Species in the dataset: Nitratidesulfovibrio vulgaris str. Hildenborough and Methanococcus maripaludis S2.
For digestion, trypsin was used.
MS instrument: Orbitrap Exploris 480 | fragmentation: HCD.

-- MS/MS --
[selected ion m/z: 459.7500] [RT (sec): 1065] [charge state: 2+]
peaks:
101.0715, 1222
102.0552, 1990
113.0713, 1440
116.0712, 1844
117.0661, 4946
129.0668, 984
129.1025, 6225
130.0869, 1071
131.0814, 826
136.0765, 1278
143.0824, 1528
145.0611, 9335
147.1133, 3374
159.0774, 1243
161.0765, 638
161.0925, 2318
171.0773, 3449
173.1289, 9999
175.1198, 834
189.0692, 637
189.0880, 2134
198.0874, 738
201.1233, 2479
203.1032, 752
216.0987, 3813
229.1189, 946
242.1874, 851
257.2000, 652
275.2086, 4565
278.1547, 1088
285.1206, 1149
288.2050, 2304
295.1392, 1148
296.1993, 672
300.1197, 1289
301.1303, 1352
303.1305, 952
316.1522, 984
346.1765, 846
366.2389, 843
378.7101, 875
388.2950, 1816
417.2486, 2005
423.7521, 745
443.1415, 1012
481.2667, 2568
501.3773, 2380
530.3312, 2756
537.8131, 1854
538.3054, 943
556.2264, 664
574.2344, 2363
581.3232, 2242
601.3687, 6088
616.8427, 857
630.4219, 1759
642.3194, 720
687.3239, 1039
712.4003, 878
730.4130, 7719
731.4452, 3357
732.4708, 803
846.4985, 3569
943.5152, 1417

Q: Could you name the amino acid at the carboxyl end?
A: The residue is arginine (R).

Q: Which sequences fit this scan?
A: STEALELR
ID confidence: almost certain, 99%

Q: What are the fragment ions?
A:
- imm E, 102.0552
- a2, 161.0925
- b2-H2O, 171.0773
- y1, 175.1198
- b2, 189.0880
- y2, 288.2050
- b3-H2O, 300.1197
- y3, 417.2486
- y4, 530.3312
- y5, 601.3687
- y6-H2O, 712.4003
- y6, 730.4130